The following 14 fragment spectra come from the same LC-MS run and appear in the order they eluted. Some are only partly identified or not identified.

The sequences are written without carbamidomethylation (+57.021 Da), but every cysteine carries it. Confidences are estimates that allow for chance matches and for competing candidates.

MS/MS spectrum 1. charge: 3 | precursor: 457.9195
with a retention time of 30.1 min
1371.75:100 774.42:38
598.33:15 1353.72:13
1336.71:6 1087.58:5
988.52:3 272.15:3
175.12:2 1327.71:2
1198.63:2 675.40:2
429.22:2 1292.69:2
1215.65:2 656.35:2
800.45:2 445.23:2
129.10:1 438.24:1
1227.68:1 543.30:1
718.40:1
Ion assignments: [(175.12, "y1"), (774.42, "y7"), (445.23, "y8^2"), (988.52, "y9"), (1087.58, "y10"), (598.33, "b5"), (656.35, "y6-NH3"), (1371.75, "precursor")]
ID: QRVVDTGGRVER (0.90)
Theoretical neutral mass: 1370.7379 Da
Precursor mass error: -0.9 ppm
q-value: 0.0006

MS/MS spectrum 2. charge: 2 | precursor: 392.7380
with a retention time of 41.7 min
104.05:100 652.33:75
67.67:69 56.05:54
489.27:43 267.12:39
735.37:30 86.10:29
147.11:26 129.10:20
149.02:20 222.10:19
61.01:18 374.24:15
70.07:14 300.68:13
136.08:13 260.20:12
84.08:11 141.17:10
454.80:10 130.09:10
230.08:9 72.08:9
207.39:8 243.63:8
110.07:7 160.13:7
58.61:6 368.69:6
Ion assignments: [(147.11, "y1"), (260.20, "y2"), (374.24, "y3"), (129.10, "y1-H2O"), (130.09, "y1-NH3"), (70.07, "P immonium"), (84.08, "K-NH3 immonium"), (86.10, "L/I immonium")]
ID: KNAPNLK (0.45); KNAPNIK (0.45)

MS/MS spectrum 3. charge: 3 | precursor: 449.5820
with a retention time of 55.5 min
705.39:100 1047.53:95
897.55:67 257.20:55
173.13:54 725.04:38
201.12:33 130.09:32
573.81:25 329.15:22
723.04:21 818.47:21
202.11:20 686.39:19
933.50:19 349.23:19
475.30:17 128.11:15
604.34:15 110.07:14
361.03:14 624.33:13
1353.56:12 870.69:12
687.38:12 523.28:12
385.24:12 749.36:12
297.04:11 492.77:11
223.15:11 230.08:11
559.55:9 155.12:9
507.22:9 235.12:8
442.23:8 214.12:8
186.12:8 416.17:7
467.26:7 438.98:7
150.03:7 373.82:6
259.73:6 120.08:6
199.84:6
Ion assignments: [(475.30, "y4"), (604.34, "y5"), (705.39, "y6"), (818.47, "y7"), (933.50, "y8"), (467.26, "y8^2"), (1047.53, "y9"), (573.81, "y10^2"), (624.33, "y11^2"), (201.12, "b2"), (130.09, "y1-NH3"), (687.38, "y6-H2O"), (173.13, "a2"), (186.12, "internal VN-CO"), (214.12, "internal VN"), (230.08, "internal ND"), (329.15, "internal VND"), (442.23, "internal VNDI")]
ID: VTVNDITETARK (0.99)
Theoretical neutral mass: 1345.7201 Da
Precursor mass error: +3.0 ppm
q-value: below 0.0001

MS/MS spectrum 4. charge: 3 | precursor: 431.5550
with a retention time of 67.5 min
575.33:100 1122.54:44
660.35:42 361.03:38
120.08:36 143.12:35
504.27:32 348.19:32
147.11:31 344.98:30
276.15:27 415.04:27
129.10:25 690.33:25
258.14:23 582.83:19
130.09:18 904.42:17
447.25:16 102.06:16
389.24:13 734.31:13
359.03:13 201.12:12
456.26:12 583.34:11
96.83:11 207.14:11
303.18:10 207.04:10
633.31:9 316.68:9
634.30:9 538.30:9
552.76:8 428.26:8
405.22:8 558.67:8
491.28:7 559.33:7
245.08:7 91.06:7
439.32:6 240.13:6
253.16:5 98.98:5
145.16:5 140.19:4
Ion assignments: [(147.11, "y1"), (276.15, "y2"), (389.24, "y3"), (504.27, "y4"), (633.31, "y5"), (690.33, "y6"), (1122.54, "y9"), (456.26, "b4"), (660.35, "b6"), (904.42, "b8"), (129.10, "y1-H2O"), (130.09, "y1-NH3"), (258.14, "y2-H2O"), (552.76, "y9-H2O^2"), (143.12, "a2"), (428.26, "a4"), (245.08, "internal ED"), (102.06, "E immonium"), (120.08, "F immonium")]
ID: GIREFGEDIEK (0.99)
Theoretical neutral mass: 1291.6408 Da
Precursor mass error: +1.8 ppm
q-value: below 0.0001

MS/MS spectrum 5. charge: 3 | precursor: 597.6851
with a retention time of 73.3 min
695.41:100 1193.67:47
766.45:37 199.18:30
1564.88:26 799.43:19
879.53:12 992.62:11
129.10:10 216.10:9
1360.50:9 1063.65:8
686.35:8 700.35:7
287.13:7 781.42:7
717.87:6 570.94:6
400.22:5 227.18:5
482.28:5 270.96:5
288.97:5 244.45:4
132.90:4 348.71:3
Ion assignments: [(695.41, "y6"), (766.45, "y7"), (879.53, "y8"), (992.62, "y9"), (1063.65, "y10"), (1564.88, "y15"), (227.18, "b2"), (799.43, "b8"), (129.10, "y1-H2O"), (781.42, "b8-H2O"), (199.18, "a2"), (216.10, "internal SQ"), (287.13, "internal SQA"), (400.22, "internal ISQA")]
ID: LISQASQALIAPPPKEK (0.90)
Theoretical neutral mass: 1790.0302 Da
Precursor mass error: +1.8 ppm
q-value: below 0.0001

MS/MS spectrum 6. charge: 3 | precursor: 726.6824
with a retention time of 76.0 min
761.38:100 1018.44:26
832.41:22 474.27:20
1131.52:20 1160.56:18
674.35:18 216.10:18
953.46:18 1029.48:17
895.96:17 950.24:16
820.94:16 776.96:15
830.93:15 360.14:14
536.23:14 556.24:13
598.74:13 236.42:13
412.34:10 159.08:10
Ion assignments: [(474.27, "y4"), (674.35, "y6"), (761.38, "y7"), (832.41, "y8"), (830.93, "y16^2"), (159.08, "b2"), (1018.44, "b10"), (1131.52, "b11"), (1029.48, "y10-H2O"), (216.10, "internal NT")]
ID: ASDDEGTRVSINTASAEDLAR (0.90)
Theoretical neutral mass: 2177.0196 Da
Precursor mass error: +2.6 ppm
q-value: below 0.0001

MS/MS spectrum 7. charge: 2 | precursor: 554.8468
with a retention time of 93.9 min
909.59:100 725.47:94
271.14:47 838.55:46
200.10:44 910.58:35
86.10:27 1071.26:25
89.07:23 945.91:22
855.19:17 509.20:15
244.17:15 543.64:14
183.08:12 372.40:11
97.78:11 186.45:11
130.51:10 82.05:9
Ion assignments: [(725.47, "y7"), (838.55, "y8"), (909.59, "y9"), (200.10, "b2"), (271.14, "b3"), (183.08, "b2-NH3"), (86.10, "L/I immonium")]
ID: AQALGLPVLAR (0.90)
Theoretical neutral mass: 1107.6764 Da
Precursor mass error: +2.4 ppm
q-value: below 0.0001

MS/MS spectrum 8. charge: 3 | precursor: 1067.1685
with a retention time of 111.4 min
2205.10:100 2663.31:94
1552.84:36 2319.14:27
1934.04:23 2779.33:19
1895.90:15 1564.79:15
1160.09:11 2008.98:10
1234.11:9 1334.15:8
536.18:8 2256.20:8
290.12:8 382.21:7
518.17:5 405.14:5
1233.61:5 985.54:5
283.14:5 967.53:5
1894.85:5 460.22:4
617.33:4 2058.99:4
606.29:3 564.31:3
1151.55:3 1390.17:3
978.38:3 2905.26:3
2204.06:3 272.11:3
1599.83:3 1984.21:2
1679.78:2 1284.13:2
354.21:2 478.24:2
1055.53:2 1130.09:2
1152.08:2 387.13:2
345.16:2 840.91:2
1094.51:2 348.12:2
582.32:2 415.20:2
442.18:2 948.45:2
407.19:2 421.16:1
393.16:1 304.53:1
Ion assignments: [(407.19, "y3"), (478.24, "y4"), (606.29, "y5"), (1564.79, "y14"), (1895.90, "y17"), (948.45, "y17^2"), (2008.98, "y18"), (2205.10, "y20"), (2319.14, "y21"), (1233.61, "y22^2"), (1284.13, "y23^2"), (2779.33, "y25"), (1390.17, "y25^2"), (290.12, "b3"), (421.16, "b4"), (536.18, "b5"), (460.22, "y4-H2O"), (1151.55, "y21-NH3^2"), (272.11, "b3-H2O"), (518.17, "b5-H2O"), (393.16, "a4"), (348.12, "internal TMD"), (405.14, "internal GTMD"), (1234.11, "y22^2 13C")]
ID: MGTMDPTFNPVITDDSAAFRQQAVQAMEK (0.90)
Theoretical neutral mass: 3198.4784 Da
Precursor mass error: +1.6 ppm
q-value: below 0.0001

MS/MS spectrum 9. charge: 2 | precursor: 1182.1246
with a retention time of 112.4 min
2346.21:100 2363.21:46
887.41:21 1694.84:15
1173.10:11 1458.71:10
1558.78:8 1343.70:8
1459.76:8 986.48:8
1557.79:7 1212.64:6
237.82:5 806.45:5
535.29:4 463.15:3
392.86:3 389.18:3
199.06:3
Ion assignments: [(887.41, "y7"), (986.48, "y8"), (1212.64, "y10"), (1458.71, "y12"), (1557.79, "y13"), (1694.84, "y14"), (806.45, "b7"), (1173.10, "precursor-H2O^2"), (2363.21, "precursor")]
ID: QLINTVHVDMLIVPLRDEEE (0.90)
Theoretical neutral mass: 2362.2202 Da
Precursor mass error: +6.1 ppm
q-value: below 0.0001

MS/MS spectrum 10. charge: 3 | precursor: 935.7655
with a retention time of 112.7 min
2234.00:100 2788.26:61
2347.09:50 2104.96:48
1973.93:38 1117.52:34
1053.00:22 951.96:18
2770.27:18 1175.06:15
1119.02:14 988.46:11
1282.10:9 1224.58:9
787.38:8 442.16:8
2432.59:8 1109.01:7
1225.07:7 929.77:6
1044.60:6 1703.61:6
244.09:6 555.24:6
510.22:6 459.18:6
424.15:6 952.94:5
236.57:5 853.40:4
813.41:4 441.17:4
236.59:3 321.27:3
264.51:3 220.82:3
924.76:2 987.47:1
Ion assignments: [(813.41, "y7"), (787.38, "y13^2"), (951.96, "y16^2"), (1973.93, "y17"), (987.47, "y17^2"), (2104.96, "y18"), (1053.00, "y18^2"), (2234.00, "y19"), (1117.52, "y19^2"), (2347.09, "y20"), (1224.58, "y21^2"), (244.09, "b2"), (459.18, "b4"), (1109.01, "y19-NH3^2"), (441.17, "b4-H2O"), (442.16, "b4-NH3"), (555.24, "b5-NH3"), (929.77, "precursor-H2O^3")]
ID: QDNTIEMASLESCIREDLNENAPR (0.90)
Theoretical neutral mass: 2804.2705 Da
Precursor mass error: +1.5 ppm
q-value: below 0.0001

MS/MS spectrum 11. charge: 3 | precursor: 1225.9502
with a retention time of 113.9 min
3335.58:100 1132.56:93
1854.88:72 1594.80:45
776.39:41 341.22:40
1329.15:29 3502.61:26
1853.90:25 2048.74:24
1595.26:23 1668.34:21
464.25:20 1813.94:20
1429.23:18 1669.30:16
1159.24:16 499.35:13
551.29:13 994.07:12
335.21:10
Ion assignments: [(464.25, "y4"), (551.29, "y5"), (776.39, "y7"), (1132.56, "y11"), (1594.80, "y15"), (1854.88, "y17"), (3335.58, "y31"), (341.22, "b3")]
ID: NLIFSSSATVYGDQPKIPYVESFPTGTPQSPYGK (0.60)

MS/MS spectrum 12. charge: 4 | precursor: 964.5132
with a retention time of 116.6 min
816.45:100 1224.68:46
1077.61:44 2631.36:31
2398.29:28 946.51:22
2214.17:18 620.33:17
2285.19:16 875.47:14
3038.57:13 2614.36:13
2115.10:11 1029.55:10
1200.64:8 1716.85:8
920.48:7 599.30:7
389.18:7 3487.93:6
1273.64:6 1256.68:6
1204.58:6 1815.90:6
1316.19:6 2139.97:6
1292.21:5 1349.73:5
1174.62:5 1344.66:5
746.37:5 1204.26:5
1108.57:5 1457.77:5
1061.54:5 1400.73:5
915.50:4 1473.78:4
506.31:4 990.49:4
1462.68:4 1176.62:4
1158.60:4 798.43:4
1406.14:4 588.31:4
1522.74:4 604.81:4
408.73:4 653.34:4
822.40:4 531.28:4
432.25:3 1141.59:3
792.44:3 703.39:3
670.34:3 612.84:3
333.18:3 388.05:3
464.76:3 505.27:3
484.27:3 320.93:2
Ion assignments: [(333.18, "y3"), (432.25, "y4"), (620.33, "y6"), (816.45, "y8"), (408.73, "y8^2"), (915.50, "y9"), (1029.55, "y10"), (1158.60, "y11"), (1273.64, "y12"), (1344.66, "y13"), (1457.77, "y14"), (2631.36, "y27"), (1316.19, "y27^2"), (1200.64, "y37^3"), (506.31, "b5"), (792.44, "b9"), (1077.61, "b12"), (1224.68, "b13"), (612.84, "b13^2"), (2115.10, "b23"), (2214.17, "b24"), (2285.19, "b25"), (2398.29, "b26"), (798.43, "y8-H2O"), (1141.59, "y11-NH3"), (2614.36, "y27-NH3"), (703.39, "b8-H2O"), (875.47, "b10-H2O"), (946.51, "b11-H2O"), (484.27, "internal PVSTV"), (599.30, "internal PVSTVD")]
ID: AIAHLGGTATAIFPAGGATGEHLVALLADENVPVSTVDAK (0.90)
Theoretical neutral mass: 3854.0214 Da
Precursor mass error: +0.6 ppm
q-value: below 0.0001

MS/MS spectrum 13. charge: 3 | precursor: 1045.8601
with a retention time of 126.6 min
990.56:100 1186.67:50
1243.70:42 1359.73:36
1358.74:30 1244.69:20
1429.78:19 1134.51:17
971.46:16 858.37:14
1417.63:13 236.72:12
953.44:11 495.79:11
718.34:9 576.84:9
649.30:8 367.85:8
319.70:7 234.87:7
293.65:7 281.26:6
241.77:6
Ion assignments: [(990.56, "y8"), (495.79, "y8^2"), (1186.67, "y10"), (1243.70, "y11"), (1358.74, "y12"), (1429.78, "y13"), (858.37, "b9"), (971.46, "b10"), (1134.51, "b11"), (718.34, "b14^2"), (953.44, "b10-H2O"), (1417.63, "b14-H2O"), (1359.73, "y12 13C")]
ID: ESGAHYGGVLYVDSLSAADGPVPTYLDLLR (0.90)
Theoretical neutral mass: 3134.5560 Da
Precursor mass error: +0.8 ppm
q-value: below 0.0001

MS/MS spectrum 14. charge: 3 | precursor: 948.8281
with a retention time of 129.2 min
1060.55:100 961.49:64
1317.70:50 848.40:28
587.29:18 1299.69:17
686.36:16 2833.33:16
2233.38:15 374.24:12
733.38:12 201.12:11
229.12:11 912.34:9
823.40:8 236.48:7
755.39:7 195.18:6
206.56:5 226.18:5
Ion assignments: [(374.24, "y4"), (733.38, "y7"), (848.40, "y8"), (961.49, "y9"), (1060.55, "y10"), (1317.70, "y13"), (229.12, "b2"), (587.29, "b5"), (686.36, "b6"), (1299.69, "y13-H2O"), (201.12, "a2")]
ID: VEMNLVTAQGVGQSIGTVVIDETEGGLK (0.90)
Theoretical neutral mass: 2843.4586 Da
Precursor mass error: +1.3 ppm
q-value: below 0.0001

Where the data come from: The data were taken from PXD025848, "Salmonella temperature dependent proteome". The material is from Salmonella enterica subsp. enterica serovar Typhimurium str. 14028S. The study examines how Salmonella Typhimurium adapts its proteome to growth outside the host, combining nutrient-rich (LB) or minimal (PCN) medium with growth temperatures from 8 °C to 37 °C. Whole-cell lysates of wild-type cultures at late-log phase were analysed by label-free quantification, with three biological replicates per condition. Each lower temperature was compared with 37 °C in the same medium. The proteins had been digested by trypsin. Analysis was carried out on Q Exactive.